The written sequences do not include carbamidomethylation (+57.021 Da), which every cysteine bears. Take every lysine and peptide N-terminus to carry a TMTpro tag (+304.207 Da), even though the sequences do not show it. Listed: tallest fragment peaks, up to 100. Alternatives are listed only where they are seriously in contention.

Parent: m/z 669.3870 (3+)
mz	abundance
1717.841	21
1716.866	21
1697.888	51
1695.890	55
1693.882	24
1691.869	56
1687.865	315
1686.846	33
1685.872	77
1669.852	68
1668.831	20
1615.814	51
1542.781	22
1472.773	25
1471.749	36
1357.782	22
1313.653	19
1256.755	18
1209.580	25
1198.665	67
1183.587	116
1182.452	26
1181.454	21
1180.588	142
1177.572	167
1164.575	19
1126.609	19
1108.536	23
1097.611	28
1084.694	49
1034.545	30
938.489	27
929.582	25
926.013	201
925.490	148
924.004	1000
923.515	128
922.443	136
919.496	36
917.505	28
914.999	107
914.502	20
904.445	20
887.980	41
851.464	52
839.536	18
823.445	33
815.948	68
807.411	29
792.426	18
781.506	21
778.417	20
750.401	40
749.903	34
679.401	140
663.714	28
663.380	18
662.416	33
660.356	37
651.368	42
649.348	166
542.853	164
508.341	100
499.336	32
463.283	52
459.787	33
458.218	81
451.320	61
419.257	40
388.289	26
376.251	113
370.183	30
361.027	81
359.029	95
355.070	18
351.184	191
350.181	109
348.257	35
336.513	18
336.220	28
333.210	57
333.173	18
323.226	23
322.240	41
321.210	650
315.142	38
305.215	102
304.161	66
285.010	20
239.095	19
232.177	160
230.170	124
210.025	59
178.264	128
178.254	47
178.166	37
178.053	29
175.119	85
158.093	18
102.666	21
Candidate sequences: {"ASADTGDSGKGK": 0.99}
Modified residues: only the fixed ones
Chemical formula: C66[13C]21H147N17[15N]6O29
Theoretical neutral mass: 2005.1262 Da
Intensity explained: 19%
Cleavages seen: 9 of 11
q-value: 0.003
Source protein: Myosin-6 (Myh6, Q02566)
Location: 626-637
Taxon: Mus musculus
Fragment ions: tag ion at 305.22, a1 at 348.26, b1 at 376.25, y1 at 451.32, b2 at 463.28, y4²⁺ at 499.34, y2 at 508.34, y5²⁺ at 542.85, b4 at 649.35, prec-H2O³⁺ at 663.38, prec-NH3³⁺ at 663.71, y8²⁺ at 679.40, b10²⁺ at 749.90, b5 at 750.40, b11²⁺ at 778.42, b6 at 807.41, y11²⁺ at 815.95, b7 at 922.44, y5 at 1084.69, y7 at 1256.76, y8 at 1357.78

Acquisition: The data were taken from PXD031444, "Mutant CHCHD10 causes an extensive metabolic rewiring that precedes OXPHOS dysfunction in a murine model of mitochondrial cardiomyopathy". Species sampled: Mus musculus. Conditions of this sample: material: heart. The enzyme used for digestion was trypsin. Spectra were recorded on Orbitrap Fusion Lumos using HCD fragmentation.